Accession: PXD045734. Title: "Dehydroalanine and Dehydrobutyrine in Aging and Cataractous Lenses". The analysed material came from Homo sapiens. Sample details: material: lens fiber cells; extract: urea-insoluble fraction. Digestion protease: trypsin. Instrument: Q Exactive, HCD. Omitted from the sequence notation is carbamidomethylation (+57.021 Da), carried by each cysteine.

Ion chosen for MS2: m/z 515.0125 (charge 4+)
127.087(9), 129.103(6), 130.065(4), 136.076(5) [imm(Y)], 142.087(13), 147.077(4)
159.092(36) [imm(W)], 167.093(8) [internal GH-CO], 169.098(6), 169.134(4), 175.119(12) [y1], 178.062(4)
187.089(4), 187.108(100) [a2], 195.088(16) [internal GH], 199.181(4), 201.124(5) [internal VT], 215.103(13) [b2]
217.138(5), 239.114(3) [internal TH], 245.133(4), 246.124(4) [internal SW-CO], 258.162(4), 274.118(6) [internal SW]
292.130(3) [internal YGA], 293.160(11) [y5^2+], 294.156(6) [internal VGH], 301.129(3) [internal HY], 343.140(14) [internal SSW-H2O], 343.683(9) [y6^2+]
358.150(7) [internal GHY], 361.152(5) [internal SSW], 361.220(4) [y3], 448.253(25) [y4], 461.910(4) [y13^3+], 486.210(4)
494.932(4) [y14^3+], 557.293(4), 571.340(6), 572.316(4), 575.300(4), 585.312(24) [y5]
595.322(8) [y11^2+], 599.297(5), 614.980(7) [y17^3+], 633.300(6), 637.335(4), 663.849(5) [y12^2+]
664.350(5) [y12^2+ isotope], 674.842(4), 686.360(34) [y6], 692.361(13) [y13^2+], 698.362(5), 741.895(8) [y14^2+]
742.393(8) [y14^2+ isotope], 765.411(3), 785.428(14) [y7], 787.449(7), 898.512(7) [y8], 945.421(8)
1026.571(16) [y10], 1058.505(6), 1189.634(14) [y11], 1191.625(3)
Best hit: DVSSWVGHYGALVTHSSVR, 99%
Calculated monoisotopic mass: 2056.0126 Da
Error: +4.0 ppm
Bonds covered: 13 of 18
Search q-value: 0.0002
Source protein: F-box only protein 17 (FBXO17, Q96EF6)
Observed mass: 2056.021 Da